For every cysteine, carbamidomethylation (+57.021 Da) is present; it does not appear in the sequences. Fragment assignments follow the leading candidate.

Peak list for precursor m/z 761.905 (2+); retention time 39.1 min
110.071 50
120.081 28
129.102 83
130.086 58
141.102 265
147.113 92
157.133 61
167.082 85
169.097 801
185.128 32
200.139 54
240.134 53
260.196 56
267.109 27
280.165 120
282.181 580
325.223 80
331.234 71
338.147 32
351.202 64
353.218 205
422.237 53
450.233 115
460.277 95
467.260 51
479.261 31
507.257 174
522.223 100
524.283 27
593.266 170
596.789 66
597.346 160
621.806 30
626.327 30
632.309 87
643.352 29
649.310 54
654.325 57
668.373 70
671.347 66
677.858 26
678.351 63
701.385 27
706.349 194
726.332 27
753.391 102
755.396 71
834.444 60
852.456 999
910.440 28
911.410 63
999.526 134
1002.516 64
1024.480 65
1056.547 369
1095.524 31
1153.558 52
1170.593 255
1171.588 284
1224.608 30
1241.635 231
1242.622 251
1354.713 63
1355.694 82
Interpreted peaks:
ion	m/z
y8	852.456
b2	169.097
b3	282.181
y10	1056.547
y11 13C	1171.588
a2	141.102
y11	1170.593
y12	1241.635
b4	353.218
b6-NH3	507.257
int. PSAHEA	593.266
y9	999.526
b5-NH3	450.233
precursor-NH3^2	753.391
y4	460.277
y1	147.113
b13^2	632.309
y1-H2O	129.102
a4	325.223
y3	331.234
y6	668.373
b12^2	596.789
b7	671.347
y13	1354.713
int. AL-CO	157.133
y8-H2O	834.444
y1-NH3	130.086
b7-NH3	654.325
y2	260.196
y11-NH3	1153.558
b5	467.260
imm. H	110.071
int. AL	185.128
int. AHE	338.147
y12-NH3	1224.608
a7	643.352
imm. F	120.081
int. HE	267.109
b6	524.283
y13^2	677.858
Peptide: PALANGFPSAHEALK
Match confidence: 99%
Runners-up: -
Modified residues: none
Matched intensity: 77%
Bonds covered: 11 of 14
Protein match: Proline and serine-rich protein 2 (PROSER2, Q86WR7)
Location: 339-353
Residues the ladder does not order: P1-A2, P8-S9, A10-H11

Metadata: The sample originates from Homo sapiens. Fragmented by HCD.